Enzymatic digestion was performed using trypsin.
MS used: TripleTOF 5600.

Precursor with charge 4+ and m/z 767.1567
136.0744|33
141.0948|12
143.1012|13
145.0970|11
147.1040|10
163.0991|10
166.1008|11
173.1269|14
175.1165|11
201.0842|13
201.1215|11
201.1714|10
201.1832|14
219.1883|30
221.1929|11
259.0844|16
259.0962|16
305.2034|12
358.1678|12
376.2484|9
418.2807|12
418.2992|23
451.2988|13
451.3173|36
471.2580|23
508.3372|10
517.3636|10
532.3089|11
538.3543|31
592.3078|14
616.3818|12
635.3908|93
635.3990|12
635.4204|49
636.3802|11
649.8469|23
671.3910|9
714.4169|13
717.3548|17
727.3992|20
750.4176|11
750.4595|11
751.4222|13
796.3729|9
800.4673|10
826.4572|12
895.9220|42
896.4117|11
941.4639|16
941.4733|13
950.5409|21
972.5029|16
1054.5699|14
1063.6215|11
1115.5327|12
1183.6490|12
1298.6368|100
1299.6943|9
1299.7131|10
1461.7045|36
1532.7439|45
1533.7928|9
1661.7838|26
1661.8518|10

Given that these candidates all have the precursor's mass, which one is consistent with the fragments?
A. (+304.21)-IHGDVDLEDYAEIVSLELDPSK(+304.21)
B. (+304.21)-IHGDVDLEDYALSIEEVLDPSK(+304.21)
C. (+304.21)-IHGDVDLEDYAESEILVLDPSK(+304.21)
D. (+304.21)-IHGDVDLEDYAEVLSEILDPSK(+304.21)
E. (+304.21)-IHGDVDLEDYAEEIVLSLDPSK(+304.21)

Answer: E, (+304.21)-IHGDVDLEDYAEEIVLSLDPSK(+304.21). How many b and y ions does each candidate match? 15 for A, 14 for B, 15 for C, 15 for D and 19 for E.

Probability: 0.99
Labelled peaks:
ion	m/z
immonium Y	136.07
int(LS-CO)	173.13
int(AE)	201.08
int(LS)	201.12
b(1)	418.30
y(1)	451.32
b(6)^2+	471.26
y(7)^2+	532.31
y(2)	538.35
b(8)^2+	592.31
y(3)	635.40
b(4)	727.40
y(4)	750.42
b(5)	826.46
b(13)^2+	895.92
y(6)	950.54
b(7)	1054.57
y(7)	1063.62
b(8)	1183.65
b(9)	1298.64
b(10)	1461.70
b(11)	1532.74
b(12)	1661.78